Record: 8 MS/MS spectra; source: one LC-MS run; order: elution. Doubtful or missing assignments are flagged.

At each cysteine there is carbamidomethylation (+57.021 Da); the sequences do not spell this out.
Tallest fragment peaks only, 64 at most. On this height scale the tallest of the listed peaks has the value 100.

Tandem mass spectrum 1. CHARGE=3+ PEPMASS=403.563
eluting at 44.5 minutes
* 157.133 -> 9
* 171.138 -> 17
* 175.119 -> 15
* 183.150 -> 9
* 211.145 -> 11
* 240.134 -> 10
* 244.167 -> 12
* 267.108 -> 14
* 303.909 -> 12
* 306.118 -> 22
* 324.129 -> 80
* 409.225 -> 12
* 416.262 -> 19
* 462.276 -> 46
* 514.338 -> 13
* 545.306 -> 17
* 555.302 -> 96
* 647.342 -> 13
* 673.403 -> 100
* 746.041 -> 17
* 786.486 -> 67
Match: VGEHLKERLQ, almost certain
What each peak is: int. EH 267.108 | int. GEH-H2O 306.118 | int. GEH 324.129 | y3+ 416.262 | y7++ 462.276 | y4+ 545.306 | y5+ 673.403 | y6+ 786.486

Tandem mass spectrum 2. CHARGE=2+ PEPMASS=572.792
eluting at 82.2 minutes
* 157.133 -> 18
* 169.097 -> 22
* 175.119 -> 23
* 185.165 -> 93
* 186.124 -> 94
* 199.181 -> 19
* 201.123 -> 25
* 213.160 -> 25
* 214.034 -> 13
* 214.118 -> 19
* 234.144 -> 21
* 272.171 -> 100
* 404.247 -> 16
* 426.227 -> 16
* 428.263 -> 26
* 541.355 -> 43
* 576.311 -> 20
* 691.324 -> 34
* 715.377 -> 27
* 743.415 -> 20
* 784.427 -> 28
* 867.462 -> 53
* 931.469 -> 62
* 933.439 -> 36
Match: NVM(ox)QDLGVPR, about even or NVM(ox)QDIGVPR, about even
The I/L forms fit the peaks equally well.
What each peak is (first sequence): y1+ 175.119 | a2+ 186.124 | b2+ 214.118 | y2+ 272.171 | y4+ 428.263 | y5+ 541.355 | y7+ 784.427 | y8-CH4SO+ 867.462 | y8+ 931.469

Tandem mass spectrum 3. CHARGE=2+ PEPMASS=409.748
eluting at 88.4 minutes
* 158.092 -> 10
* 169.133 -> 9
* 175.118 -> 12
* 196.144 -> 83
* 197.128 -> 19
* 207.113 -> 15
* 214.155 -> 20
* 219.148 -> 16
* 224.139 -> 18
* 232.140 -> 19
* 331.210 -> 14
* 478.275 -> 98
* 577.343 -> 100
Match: QIVFVGR, almost certain
What each peak is: y1-NH3+ 158.092 | y1+ 175.118 | a2+ 214.155 | b2-H2O+ 224.139 | y2+ 232.140 | y3+ 331.210 | y4+ 478.275 | y5+ 577.343

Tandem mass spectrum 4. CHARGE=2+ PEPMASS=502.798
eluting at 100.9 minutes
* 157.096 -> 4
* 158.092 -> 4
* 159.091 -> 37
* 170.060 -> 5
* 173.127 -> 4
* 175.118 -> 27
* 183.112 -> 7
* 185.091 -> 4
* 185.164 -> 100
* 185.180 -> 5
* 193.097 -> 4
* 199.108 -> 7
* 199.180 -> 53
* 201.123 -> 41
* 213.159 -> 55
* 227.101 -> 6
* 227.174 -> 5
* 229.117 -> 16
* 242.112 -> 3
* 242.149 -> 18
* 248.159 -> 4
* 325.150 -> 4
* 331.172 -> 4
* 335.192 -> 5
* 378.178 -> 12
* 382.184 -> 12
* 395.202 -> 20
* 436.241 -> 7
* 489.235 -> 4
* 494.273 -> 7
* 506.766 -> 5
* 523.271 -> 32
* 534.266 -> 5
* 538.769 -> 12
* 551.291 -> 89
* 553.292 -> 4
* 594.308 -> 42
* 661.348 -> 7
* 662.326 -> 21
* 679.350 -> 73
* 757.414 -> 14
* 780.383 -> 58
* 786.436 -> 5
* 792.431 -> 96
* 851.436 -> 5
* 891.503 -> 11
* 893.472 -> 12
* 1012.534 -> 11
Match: LVIQGVGYR, almost certain
What each peak is: int. GV 157.096 | y1-NH3+ 158.092 | y1+ 175.118 | a2+ 185.164 | b2+ 213.159 | int. IQ 242.149 | y3-NH3+ 378.178 | y3+ 395.202 | y4+ 494.273 | y5-NH3+ 534.266 | y5+ 551.291 | y6-NH3+ 662.326 | y6+ 679.350 | y7+ 792.431 | y8+ 891.503

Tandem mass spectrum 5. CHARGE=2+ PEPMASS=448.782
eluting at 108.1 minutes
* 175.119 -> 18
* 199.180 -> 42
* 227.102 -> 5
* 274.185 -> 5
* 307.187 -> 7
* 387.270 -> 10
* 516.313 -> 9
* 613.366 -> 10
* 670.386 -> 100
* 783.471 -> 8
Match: LLGPELVR, almost certain
What each peak is: y1+ 175.119 | a2+ 199.180 | int. PE 227.102 | y2+ 274.185 | y5++ 307.187 | y3+ 387.270 | y4+ 516.313 | y5+ 613.366 | y6+ 670.386 | y7+ 783.471

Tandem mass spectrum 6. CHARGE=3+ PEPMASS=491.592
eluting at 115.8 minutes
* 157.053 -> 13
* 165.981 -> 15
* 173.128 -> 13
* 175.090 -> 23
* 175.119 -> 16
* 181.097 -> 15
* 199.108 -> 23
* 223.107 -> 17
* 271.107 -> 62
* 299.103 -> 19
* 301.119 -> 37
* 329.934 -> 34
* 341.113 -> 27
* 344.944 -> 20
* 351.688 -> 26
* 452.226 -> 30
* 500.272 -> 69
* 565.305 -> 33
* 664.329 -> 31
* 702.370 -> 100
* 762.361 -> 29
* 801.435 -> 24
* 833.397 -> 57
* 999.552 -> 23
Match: NPYVPTVHLNYR, almost certain
What each peak is: y1+ 175.119 | int. PT-H2O 181.097 | int. PT 199.108 | y5++ 351.688 | y3+ 452.226 | y8++ 500.272 | y4+ 565.305 | y5+ 702.370 | y6+ 801.435

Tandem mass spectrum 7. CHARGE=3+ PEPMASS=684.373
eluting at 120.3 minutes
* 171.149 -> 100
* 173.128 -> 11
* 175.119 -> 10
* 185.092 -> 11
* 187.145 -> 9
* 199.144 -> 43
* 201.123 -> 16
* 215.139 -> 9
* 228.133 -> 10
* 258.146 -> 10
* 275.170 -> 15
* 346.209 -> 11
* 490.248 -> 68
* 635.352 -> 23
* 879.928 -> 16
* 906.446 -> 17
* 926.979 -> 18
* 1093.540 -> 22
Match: VVTTLNTTKSEEIFAAAQK, highly likely
What each peak is: a2+ 171.149 | int. VT-CO 173.128 | int. TL-CO 187.145 | b2+ 199.144 | int. VT 201.123 | int. TL 215.139 | int. LN 228.133 | y2-NH3+ 258.146 | y2+ 275.170 | y3+ 346.209 | y6+ 635.352 | y17++ 926.979 | y10+ 1093.540

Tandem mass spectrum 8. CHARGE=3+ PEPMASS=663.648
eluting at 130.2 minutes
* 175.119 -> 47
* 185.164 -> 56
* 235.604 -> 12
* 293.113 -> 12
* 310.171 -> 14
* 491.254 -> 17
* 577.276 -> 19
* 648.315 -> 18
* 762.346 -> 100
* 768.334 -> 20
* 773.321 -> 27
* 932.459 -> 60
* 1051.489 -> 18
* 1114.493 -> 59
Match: AM(ox)TRYEFAAGLNACLER, highly likely
What each peak is: y1+ 175.119 | int. YE 293.113 | y4+ 577.276 | y5+ 648.315 | b6+ 768.334 | y8+ 932.459 | b10+ 1114.493

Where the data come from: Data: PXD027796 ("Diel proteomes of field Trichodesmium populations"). Field populations of the nitrogen-fixing cyanobacterium Trichodesmium were sampled over a diel cycle in the subtropical Atlantic to follow day-night oscillations of the proteome. Colonies were collected in biological triplicate at several time points, and the study asks how photosynthesis and nitrogen fixation can occur together during the day. The sample: organism: Trichodesmium; material: colonies of mixed morphology; setting: open ocean surface, subtropical Atlantic; extract: SDS protein extract, tryptic digest. Digest: trypsin. The instrument in this experiment was Q Exactive HF.